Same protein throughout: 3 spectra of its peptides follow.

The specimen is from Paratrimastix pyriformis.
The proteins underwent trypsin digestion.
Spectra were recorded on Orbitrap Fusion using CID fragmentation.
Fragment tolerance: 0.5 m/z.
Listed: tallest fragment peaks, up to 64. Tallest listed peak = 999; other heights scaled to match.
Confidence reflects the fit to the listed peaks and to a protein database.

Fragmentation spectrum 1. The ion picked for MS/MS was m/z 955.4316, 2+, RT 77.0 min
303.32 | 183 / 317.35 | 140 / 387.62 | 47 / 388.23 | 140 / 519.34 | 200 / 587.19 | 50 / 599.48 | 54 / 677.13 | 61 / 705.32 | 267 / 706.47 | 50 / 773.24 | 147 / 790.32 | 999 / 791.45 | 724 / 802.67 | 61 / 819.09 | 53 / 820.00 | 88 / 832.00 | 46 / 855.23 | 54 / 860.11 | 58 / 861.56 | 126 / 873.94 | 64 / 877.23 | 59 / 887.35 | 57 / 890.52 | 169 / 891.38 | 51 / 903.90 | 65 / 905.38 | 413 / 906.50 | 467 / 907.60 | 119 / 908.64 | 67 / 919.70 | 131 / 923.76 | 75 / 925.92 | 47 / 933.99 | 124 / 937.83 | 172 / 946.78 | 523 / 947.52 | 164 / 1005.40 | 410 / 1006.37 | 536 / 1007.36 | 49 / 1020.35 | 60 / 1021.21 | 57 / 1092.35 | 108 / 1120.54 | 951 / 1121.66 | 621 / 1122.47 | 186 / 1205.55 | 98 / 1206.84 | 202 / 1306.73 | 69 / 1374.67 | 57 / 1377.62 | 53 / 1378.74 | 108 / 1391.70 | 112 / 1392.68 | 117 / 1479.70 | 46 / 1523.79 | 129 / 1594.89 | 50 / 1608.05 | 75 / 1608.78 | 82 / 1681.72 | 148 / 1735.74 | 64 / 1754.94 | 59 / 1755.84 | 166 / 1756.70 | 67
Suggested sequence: (+229.16)-SAMGENADDWATEQR
ID confidence: 99%
Peaks accounted for: 303.32 = y2 | 317.35 = b1 | 388.23 = b2 | 519.34 = b3 | 587.19 = y5-NH3 | 705.32 = b5 | 706.47 = b5 isotope | 773.24 = y6-NH3 | 790.32 = y6 | 887.35 = y7-H2O | 890.52 = b7 | 891.38 = b7 isotope | 905.38 = y7 | 946.78 = precursor-H2O++ | 1005.40 = b8 | 1020.35 = y8 | 1120.54 = b9 | 1121.66 = b9 isotope | 1205.55 = y10 | 1306.73 = b10 | 1374.67 = y12-NH3 | 1377.62 = b11 | 1391.70 = y12 | 1392.68 = y12 isotope | 1735.74 = b14

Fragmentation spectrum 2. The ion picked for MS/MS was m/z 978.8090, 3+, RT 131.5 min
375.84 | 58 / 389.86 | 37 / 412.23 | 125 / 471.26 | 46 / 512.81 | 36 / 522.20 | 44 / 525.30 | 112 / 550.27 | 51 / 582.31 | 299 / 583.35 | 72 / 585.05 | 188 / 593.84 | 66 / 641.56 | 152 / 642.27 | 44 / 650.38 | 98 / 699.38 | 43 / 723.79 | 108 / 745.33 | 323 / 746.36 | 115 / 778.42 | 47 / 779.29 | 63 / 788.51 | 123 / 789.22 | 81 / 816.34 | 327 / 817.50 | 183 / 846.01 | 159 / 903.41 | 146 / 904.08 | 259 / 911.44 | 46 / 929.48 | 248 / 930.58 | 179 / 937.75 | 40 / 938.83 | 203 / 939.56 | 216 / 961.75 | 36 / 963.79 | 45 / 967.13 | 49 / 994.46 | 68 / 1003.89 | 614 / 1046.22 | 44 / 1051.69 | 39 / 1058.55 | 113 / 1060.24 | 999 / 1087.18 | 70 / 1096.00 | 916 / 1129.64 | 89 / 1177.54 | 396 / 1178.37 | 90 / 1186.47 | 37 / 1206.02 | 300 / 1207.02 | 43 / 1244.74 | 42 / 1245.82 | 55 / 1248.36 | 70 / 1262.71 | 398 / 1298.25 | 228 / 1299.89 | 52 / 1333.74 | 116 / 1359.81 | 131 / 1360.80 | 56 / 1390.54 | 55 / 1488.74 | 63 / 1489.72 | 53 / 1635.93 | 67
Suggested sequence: (+229.16)-TGHGPVYTGSLFEDDAELAYGIAAGGH
ID confidence: 99%
Peaks accounted for: 389.86 = b6++ | 412.23 = y5 | 471.26 = b7++ | 525.30 = y6 or b3 | 550.27 = b9++ | 582.31 = y7 or b4 | 593.84 = b10++ | 650.38 = b11++ | 723.79 = b12++ | 745.33 = y8 | 746.36 = y8 isotope | 778.42 = b6 | 788.51 = b13++ | 816.34 = y9 | 817.50 = y9 isotope | 846.01 = b14++ | 903.41 = b15++ | 911.44 = y10-H2O | 929.48 = y10 | 930.58 = y10 isotope | 938.83 = b16++ | 994.46 = b17-H2O++ | 1003.89 = b17++ | 1058.55 = y11 | 1060.24 = b18++ | 1096.00 = b19++ | 1129.64 = y12 | 1177.54 = y23++ or b20++ | 1186.47 = b10 | 1206.02 = y24++ or b21++ | 1488.74 = y15 | 1489.72 = y15 isotope

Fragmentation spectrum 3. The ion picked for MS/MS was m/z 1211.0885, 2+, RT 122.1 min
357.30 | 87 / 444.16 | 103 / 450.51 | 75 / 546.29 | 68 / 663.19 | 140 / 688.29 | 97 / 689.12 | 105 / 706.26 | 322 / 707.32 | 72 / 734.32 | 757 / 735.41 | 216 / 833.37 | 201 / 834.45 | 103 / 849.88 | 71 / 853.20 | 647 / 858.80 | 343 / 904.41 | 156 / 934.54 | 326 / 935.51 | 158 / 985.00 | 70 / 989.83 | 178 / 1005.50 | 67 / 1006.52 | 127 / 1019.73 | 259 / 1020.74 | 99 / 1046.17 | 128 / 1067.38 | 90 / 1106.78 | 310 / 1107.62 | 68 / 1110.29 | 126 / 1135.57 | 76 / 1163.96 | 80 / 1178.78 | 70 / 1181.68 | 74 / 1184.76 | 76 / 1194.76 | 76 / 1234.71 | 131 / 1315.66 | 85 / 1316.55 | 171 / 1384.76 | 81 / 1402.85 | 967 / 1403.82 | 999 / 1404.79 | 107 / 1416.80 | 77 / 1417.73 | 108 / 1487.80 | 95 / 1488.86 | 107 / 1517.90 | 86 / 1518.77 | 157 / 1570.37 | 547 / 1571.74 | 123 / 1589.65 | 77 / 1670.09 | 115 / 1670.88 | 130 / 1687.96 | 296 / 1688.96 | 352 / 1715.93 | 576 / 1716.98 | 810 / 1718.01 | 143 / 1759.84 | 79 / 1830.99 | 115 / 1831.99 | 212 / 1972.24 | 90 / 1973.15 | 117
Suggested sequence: SNEIFDPTDPAQTATVANVQFR
ID confidence: 99%
Peaks accounted for: 444.16 = b4 | 450.51 = y3 | 663.19 = y5 | 688.29 = b6-H2O | 689.12 = b6-NH3 | 706.26 = b6 | 707.32 = b6 isotope | 734.32 = y6 | 735.41 = y6 isotope | 833.37 = y7 | 834.45 = y7 isotope | 858.80 = y16++ | 904.41 = b8 | 934.54 = y8 | 935.51 = y8 isotope | 989.83 = y18++ | 1005.50 = y9 | 1019.73 = b9 | 1020.74 = b9 isotope | 1046.17 = y19++ | 1106.78 = y10 | 1107.62 = y10 isotope | 1234.71 = y11 | 1315.66 = b12 | 1384.76 = y13-H2O | 1402.85 = y13 | 1403.82 = y13 isotope | 1416.80 = b13 | 1487.80 = b14 | 1488.86 = b14 isotope | 1517.90 = y14 | 1571.74 = b15-NH3 | 1670.88 = b16-NH3 | 1687.96 = b16 | 1688.96 = b16 isotope | 1715.93 = y16 | 1830.99 = y17

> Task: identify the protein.
Pyruvate:ferredoxin oxidoreductase (PAPYR_12211, A0ABQ8U3W5).